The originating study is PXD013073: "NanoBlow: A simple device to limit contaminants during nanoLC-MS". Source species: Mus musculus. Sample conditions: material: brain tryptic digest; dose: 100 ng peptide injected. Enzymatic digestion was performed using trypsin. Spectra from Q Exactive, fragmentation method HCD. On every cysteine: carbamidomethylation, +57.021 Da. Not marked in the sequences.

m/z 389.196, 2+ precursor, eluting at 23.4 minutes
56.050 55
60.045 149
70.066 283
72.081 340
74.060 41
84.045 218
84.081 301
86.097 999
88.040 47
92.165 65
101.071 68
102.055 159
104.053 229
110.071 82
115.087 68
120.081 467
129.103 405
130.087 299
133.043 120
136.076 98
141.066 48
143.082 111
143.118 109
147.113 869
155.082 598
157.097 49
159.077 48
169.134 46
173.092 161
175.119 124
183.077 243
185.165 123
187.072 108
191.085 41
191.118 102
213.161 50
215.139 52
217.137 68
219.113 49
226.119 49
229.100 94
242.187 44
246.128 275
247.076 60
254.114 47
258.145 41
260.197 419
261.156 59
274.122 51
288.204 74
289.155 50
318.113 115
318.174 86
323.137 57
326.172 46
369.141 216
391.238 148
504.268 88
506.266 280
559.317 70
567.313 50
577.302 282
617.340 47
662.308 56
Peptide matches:
  EAADMLK 0.99
PTMs: none; Chemical formula: C32H56N8O12S; Monoisotopic mass: 776.3738 Da; Intensity explained: 58%; Neutral mass: 776.377 Da
Annotated peaks:
56.050 55 ?
60.045 149 ?
70.066 283 ?
72.081 340 ?
74.060 41 ?
84.045 218 imm. E-H2O
84.081 301 imm. K-NH3
86.097 999 imm. L/I
88.040 47 imm. D
92.165 65 ?
101.071 68 ?
102.055 159 a1
104.053 229 imm. M
110.071 82 ?
115.087 68 int(AA-CO)
120.081 467 ?
129.103 405 y1-H2O
130.087 299 y1-NH3
133.043 120 ?
136.076 98 ?
141.066 48 ?
143.082 111 int(AA)
143.118 109 ?
147.113 869 y1
155.082 598 ?
157.097 49 ?
159.077 48 int(AD-CO)
169.134 46 ?
173.092 161 a2
175.119 124 ?
183.077 243 b2-H2O
185.165 123 ?
187.072 108 int(AD)
191.085 41 ?
191.118 102 ?
213.161 50 ?
215.139 52 ?
217.137 68 ?
219.113 49 ?
226.119 49 ?
229.100 94 ?
242.187 44 y2-H2O
246.128 275 ?
247.076 60 int(DM)
254.114 47 b3-H2O
258.145 41 ?
260.197 419 y2
261.156 59 ?
274.122 51 ?
288.204 74 ?
289.155 50 y5^2+
318.113 115 int(ADM)
318.174 86 ?
323.137 57 ?
326.172 46 ?
369.141 216 b4-H2O
391.238 148 y3
504.268 88 ?
506.266 280 y4
559.317 70 ?
567.313 50 ?
577.302 282 y5
617.340 47 ?
662.308 56 ?